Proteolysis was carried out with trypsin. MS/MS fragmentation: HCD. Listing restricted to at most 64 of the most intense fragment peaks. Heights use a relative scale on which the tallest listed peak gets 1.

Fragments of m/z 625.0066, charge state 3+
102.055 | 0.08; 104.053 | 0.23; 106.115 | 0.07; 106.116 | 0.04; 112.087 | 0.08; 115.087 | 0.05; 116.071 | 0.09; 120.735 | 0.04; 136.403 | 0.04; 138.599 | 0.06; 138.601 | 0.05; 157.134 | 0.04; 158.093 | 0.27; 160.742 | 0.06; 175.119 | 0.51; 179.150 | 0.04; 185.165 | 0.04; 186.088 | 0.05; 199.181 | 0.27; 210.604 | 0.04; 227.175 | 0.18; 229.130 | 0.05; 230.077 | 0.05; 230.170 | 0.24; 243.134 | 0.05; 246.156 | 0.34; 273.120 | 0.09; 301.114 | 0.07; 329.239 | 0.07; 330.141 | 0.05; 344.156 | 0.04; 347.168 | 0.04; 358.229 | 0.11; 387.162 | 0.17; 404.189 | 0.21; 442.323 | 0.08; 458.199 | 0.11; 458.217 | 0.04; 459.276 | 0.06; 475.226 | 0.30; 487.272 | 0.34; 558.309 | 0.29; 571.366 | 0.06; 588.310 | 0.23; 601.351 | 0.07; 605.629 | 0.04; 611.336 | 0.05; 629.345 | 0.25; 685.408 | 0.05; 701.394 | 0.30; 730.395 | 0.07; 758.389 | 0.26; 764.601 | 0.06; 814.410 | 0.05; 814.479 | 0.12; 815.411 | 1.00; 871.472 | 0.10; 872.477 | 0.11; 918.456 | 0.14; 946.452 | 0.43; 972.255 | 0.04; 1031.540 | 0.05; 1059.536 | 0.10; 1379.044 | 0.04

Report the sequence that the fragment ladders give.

Precursor record: m/z 625.0066 | charge 3+ | neutral mass 1871.998 Da.

y-ion ladder, read starting at the C-terminus, from H2O plus a proton (19.018):
y1 175.119: +156.101 = R
y3 347.168: +172.049 = tentatively D + G, order unknown
y4 404.189: +57.021 = G
y5 475.226: +71.037 = A
y6 588.310: +113.084 = L/I
y7 701.394: +113.084 = L/I
y8 814.479: +113.085 = L/I
How far from the last y ion to MH+? 1058.53 = a gap that this step does not resolve

b series from the N-terminal end, starting value H+ (1.007):
b1 358.229: +357.222 = Q with the terminal +229.16
b2 487.272: +129.043 = E
b3 558.309: +71.037 = A
b4 629.345: +71.036 = A
b5 758.389: +129.044 = E
b6 815.411: +57.022 = G
b7 946.452: +131.041 = M
b8 1059.536: +113.084 = L/I

That gives (tmt)-QEAAEGMLLLLAG(172.049 Da)R; these steps do not settle the rest. L = Leu or Ile.

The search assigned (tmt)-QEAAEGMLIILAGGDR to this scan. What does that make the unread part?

172.049 = GD (calculated 172.048)
Its calculated mass is 1871.998 Da, and the precursor gives 1871.998.

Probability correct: 99%
Peak annotations: y1 = 175.119; y3 = 347.168; y4 = 404.189; y5 = 475.226; y6 = 588.310; y7 = 701.394; y8 = 814.479; b1 = 358.229; b2 = 487.272; b3 = 558.309; b4 = 629.345; b5 = 758.389; b6 = 815.411; b7 = 946.452; b8 = 1059.536; y1-NH3 = 158.093; y2-NH3 = 273.120; y3-NH3 = 330.141; y4-NH3 = 387.162; y5-NH3 = 458.199; b4-H2O = 611.336; a2 = 459.276; a4 = 601.351; a5 = 730.395; a7 = 918.456; a8 = 1031.540; AGG internal = 186.088; LI-CO internal = 199.181; LI internal = 227.175; GGD internal = 230.077; AGGD internal = 301.114; immonium E = 102.055; immonium M = 104.053; immonium R-NH3 = 112.087; cleaved tag = 230.170